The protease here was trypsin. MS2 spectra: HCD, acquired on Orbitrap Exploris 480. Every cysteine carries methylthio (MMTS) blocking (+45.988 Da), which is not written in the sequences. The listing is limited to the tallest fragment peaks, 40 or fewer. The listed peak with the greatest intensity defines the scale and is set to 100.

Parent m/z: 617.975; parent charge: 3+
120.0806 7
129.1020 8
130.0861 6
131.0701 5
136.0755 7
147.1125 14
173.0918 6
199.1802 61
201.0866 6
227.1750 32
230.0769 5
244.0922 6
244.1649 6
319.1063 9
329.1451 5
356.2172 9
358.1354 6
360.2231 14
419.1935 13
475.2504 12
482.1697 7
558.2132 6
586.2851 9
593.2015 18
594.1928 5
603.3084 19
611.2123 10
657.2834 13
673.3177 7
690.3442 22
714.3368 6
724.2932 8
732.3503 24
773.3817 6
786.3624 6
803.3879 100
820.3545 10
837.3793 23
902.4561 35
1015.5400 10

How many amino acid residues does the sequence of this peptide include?
It has 16 residues.

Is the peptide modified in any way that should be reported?
Yes. The peptide carries the following: oxidation on M7.

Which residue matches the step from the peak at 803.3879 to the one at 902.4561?
Observed 99.0682, residue mass 99.0684, matched to valine (V).

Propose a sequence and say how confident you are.
LLEYGNM[+15.9949]LVAEQDNVK (near certain)

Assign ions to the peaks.
y1	147.1125
y3	360.2231
y4	475.2504
y5	603.3084
y6	732.3503
y7	803.3879
y8	902.4561
y9	1015.5400
b2	227.1750
b3	356.2172
b6	690.3442
b7	837.3793
y1-H2O	129.1020
y1-NH3	130.0861
y5-NH3	586.2851
y6-H2O	714.3368
y7-NH3	786.3624
b6-NH3	673.3177
b7-CH4SO	773.3817
b7-NH3	820.3545
a2	199.1802
internal AE-CO	173.0918
internal AE	201.0866
internal DN	230.0769
internal QD	244.0922
internal GNM[+15.9949]	319.1063
internal AEQ	329.1451
internal QDN	358.1354
internal YGNM[+15.9949]	482.1697
immonium Y	136.0755

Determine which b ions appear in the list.
b2, b3, b6 and b7.

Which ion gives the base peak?
It is y7 at m/z 803.3879: the last 7 residues (AEQDNVK), charge 1+.

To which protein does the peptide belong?
Ribulose bisphosphate carboxylase/oxygenase activase, chloroplastic (AXG93_3242s1460, A0A176WIP6), residues 394 to 409 (other genes whose proteins hold it: 1).